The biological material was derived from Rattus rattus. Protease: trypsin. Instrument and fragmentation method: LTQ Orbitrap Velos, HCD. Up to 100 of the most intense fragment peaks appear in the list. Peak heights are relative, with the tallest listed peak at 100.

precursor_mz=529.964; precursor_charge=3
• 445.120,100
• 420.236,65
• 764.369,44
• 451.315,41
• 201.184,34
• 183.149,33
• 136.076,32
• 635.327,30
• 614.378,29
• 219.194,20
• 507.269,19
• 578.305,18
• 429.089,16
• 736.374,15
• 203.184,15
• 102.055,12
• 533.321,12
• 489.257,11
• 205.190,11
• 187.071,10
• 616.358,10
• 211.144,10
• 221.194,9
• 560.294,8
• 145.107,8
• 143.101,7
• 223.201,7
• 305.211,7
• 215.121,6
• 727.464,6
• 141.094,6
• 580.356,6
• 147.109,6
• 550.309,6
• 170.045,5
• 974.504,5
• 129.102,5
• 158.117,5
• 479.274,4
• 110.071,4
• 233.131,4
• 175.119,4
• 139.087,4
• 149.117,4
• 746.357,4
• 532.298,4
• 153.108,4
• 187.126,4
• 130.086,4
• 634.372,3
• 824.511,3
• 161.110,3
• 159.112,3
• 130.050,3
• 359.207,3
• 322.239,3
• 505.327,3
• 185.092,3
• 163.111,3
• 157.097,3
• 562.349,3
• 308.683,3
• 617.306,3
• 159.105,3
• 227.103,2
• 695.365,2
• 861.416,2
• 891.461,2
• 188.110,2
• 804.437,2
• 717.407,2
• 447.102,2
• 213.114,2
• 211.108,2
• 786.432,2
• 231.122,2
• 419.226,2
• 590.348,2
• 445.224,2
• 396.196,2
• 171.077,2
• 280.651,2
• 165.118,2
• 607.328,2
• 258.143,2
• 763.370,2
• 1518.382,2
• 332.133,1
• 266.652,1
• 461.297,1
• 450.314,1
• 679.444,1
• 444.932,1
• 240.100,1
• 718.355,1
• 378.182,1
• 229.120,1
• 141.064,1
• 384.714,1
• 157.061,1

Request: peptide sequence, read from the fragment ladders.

Charge 3+ and m/z 529.964 put the neutral mass of the precursor at 1586.870 Da.

y series, read from the C-terminus, starting from water plus a proton (19.018):
y1 451.315: +432.297 = K(+304.21)
y2 614.378: +163.063 = Y
y3 727.464: +113.086 = L/I
y4 824.511: +97.047 = P
Interval from the last y ion to the full peptide (MH+): 763.37 = a gap of unknown composition

b series, read from the N-terminus, starting from a proton (1.007):
b1 420.236: +419.229 = D with the terminal +304.21
b2 507.269: +87.033 = S
b3 578.305: +71.036 = A
b4 635.327: +57.022 = G
b5 764.369: +129.042 = E
b6 861.416: +97.047 = P
b7 974.504: +113.088 = L/I
Subtracting water and the last b ion from MH+: 595.36 = a gap that could be K(+304.21) + Y

The matched sequence, (+304.21)-DSAGEPLYK(+304.21), has a theoretical mass of 1586.877 Da. These steps cannot tell L from I.

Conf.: 99%
Annotated peaks: 451.315 is y1 +K(+304.21); 614.378 is y2 +Y; 727.464 is y3 +L; 824.511 is y4 +P; 420.236 is b1 +(+304.21)-D; 507.269 is b2 +S; 578.305 is b3 +A; 635.327 is b4 +G; 764.369 is b5 +E; 861.416 is b6 +P; 974.504 is b7 +L; 489.257 is b2-18; 560.294 is b3-18; 746.357 is b5-18; 479.274 is a2; 550.309 is a3; 607.328 is a4; 736.374 is a5; 183.149 is internal-PL-28; 187.071 is internal-GE; 211.144 is internal-PL; 227.103 is internal-EP; 102.055 is imm E; 136.076 is imm Y; 305.211 is whole tag